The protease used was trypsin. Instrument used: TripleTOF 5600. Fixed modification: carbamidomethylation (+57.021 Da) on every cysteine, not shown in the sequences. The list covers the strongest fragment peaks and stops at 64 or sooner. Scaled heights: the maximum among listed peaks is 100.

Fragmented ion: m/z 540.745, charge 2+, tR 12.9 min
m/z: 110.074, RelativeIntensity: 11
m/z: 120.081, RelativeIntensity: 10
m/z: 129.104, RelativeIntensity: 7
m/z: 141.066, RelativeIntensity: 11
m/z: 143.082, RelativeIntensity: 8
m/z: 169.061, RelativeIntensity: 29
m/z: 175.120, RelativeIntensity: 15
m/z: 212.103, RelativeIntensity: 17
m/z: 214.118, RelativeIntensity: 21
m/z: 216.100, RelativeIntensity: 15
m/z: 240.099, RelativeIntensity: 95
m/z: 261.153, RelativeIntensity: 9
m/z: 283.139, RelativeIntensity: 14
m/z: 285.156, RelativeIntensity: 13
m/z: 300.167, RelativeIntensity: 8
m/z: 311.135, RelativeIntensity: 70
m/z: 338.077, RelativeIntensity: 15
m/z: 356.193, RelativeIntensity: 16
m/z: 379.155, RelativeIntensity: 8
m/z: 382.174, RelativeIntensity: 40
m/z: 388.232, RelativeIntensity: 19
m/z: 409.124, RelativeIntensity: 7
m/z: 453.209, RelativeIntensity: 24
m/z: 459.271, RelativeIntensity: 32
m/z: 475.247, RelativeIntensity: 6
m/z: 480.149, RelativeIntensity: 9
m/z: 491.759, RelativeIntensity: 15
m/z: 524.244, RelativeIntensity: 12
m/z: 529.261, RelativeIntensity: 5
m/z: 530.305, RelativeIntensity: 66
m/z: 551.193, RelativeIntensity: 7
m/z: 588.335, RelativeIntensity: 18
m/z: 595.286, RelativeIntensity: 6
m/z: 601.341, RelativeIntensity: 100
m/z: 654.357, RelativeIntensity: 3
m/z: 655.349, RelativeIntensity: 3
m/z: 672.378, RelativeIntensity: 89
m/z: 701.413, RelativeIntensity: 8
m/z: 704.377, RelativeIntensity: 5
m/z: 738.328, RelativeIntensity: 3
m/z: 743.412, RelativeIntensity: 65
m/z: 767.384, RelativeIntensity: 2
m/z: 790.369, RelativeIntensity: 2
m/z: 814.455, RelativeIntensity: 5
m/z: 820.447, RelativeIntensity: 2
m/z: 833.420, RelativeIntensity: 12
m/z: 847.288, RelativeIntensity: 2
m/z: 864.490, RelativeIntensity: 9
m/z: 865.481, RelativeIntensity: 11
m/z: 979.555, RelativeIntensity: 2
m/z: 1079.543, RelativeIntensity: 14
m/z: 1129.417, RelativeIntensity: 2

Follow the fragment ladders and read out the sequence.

With m/z 540.745 and charge 2+, the precursor has a neutral mass of 1079.475 Da.

y ions read from the C-terminal end; the starting point is water plus a proton (19.018):
y1 175.120: +156.102 = R
y(n) 388.232: +213.112 = a mass that would fit G + R, or N + V
y(n) 459.271: +71.039 = A
y(n) 530.305: +71.034 = A
y(n) 601.341: +71.036 = A
y(n) 672.378: +71.037 = A
y(n) 743.412: +71.034 = A
y(n) 814.455: +71.043 = A
The last y ion falls 266.03 short of MH+, which corresponds to residues not identified by this step

b-ion ladder, read starting at the N-terminus, from a single proton (1.007):
b(n) 338.077: +337.070 = residues not identified by this step
b(n) 480.149: +142.072 = maybe A + A
b(n) 551.193: +71.044 = A

That gives <266.03>AAAAAA<213.112>R; these steps do not settle the rest.

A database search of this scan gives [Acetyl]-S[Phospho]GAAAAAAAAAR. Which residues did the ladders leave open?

[Acetyl]-S[Phospho]G accounts for the 266.03 gap (calc. 266.030).
AAA accounts for the 213.112 gap (calc. 213.111).
Its calculated mass is 1079.476 Da, and the precursor gives 1079.475.

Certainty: 0.99
Labelled peaks:
AA internal: 143.082
b(2)-98: 169.061
y(1): 175.120
AAA internal: 214.118
b(3)-98: 240.099
AAAA internal: 285.156
y(3)-17: 300.167
b(4)-98: 311.135
b(3): 338.077
b(5)-98: 382.174
y(4): 388.232
b(6)-98: 453.209
y(5): 459.271
b(5): 480.149
p-98^2+: 491.759
b(7)-98: 524.244
y(6): 530.305
b(6): 551.193
b(8)-98: 595.286
y(7): 601.341
y(8)-17: 655.349
y(8): 672.378
y(9): 743.412
y(10): 814.455